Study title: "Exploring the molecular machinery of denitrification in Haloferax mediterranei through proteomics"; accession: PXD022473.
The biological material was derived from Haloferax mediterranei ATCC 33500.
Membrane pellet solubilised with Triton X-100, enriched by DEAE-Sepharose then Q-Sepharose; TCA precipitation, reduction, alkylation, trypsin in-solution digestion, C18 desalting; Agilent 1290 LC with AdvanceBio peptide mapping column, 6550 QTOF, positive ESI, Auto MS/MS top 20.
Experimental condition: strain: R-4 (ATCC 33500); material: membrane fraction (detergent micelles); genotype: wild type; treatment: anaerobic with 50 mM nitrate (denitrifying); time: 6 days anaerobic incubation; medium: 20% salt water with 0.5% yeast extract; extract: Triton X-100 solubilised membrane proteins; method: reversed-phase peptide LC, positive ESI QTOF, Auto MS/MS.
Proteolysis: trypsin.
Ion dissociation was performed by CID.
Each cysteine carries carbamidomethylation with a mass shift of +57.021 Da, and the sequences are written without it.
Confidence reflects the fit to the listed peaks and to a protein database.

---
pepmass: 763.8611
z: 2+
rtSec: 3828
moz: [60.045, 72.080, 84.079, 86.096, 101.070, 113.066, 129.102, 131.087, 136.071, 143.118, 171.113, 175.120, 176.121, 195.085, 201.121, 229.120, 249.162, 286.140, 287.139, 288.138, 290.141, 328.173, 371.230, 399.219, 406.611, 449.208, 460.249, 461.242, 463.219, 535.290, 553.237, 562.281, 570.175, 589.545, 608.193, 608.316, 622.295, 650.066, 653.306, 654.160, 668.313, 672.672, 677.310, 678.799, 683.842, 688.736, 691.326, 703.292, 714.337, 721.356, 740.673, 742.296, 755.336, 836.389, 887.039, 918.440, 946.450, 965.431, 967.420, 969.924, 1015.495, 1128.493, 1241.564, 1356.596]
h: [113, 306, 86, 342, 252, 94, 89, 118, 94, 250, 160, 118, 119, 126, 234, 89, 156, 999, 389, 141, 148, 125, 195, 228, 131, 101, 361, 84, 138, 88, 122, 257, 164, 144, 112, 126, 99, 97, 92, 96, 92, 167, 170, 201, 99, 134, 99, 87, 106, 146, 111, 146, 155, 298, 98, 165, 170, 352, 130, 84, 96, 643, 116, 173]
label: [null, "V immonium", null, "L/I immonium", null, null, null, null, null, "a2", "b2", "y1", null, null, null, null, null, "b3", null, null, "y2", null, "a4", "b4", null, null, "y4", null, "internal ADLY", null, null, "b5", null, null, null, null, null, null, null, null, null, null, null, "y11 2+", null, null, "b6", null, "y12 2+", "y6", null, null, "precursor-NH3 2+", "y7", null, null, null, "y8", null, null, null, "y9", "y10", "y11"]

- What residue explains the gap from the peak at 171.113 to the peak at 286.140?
  The distance between the peaks is 115.027, which fits the residue mass of aspartate (D), 115.027.

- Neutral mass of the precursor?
  1525.708 Da, from (m/z − 1.00728) × 2.

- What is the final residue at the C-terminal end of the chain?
  Residue: arginine (R).

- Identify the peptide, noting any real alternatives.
  VADLYEDNFGIDR (very high, 99%)

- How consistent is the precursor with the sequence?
  Computed m/z 763.8597, giving +1.8 ppm error.

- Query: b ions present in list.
  b2, b3, b4, b5 and b6.

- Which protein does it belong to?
  Aldo/keto reductase (HFX_1958, I3R5Z4), residues 312 to 324.